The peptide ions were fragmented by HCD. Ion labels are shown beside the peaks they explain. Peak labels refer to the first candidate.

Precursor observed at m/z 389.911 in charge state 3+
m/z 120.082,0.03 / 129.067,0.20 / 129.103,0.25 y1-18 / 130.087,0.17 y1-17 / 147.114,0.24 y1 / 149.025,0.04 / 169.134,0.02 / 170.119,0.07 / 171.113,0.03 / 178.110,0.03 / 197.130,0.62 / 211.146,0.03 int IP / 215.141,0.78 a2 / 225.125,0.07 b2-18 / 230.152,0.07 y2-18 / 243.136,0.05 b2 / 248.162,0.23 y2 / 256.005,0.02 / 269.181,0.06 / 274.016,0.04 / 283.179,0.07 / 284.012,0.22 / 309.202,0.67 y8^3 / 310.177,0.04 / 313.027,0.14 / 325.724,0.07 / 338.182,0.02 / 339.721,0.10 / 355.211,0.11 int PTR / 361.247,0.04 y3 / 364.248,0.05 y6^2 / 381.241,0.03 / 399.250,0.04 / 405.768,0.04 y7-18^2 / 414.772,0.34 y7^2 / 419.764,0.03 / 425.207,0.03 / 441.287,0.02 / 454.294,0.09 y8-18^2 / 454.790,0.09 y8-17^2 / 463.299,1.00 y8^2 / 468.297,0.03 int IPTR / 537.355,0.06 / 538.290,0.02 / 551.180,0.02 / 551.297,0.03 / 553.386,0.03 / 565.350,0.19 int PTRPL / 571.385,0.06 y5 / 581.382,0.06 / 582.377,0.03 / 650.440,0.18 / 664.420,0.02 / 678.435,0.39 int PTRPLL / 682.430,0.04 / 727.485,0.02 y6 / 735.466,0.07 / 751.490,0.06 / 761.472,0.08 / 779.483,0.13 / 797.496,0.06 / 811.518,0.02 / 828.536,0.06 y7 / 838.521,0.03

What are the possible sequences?
EIPTRPLLTK - 0.99